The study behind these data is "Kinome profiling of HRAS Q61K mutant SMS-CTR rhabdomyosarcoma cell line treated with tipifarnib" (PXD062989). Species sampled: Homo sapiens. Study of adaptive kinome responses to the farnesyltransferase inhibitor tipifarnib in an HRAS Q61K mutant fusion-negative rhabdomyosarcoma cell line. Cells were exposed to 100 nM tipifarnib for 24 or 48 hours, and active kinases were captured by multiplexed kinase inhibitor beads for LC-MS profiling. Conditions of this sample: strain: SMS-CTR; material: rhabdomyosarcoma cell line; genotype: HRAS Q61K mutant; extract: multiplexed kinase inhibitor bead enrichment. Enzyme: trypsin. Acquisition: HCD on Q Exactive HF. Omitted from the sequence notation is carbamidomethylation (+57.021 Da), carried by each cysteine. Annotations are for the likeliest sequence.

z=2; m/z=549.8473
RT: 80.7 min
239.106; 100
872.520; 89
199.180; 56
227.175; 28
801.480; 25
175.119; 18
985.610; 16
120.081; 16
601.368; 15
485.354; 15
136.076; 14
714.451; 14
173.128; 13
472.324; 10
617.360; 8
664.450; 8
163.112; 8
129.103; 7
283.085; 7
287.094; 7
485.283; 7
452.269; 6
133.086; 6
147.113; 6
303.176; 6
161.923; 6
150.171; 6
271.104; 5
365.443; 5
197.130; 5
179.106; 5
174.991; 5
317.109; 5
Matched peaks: [(175.119, "y1 +R"), (472.324, "y4 +LLA"), (601.368, "y5 +E"), (714.451, "y6 +I"), (801.480, "y7 +S"), (872.520, "y8 +A"), (985.610, "y9 +L"), (227.175, "b2 +IL"), (199.180, "a2")]
Peptide call: ILASIELLAR
Reliability: 99%
Modified residues: none
Chemical formula: C50H91N13O14
Calculated monoisotopic mass: 1097.6808 Da
Mass error: -0.7 ppm
Matched intensity: 49%
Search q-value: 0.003
Protein match: Serine/threonine-protein kinase B-raf (BRAF, P15056)
Protein positions: 710-719
Organism: Homo sapiens
Measured neutral mass: 1097.680 Da
Specificity: one end was not made by the enzyme
Order taken from the database: L7-A9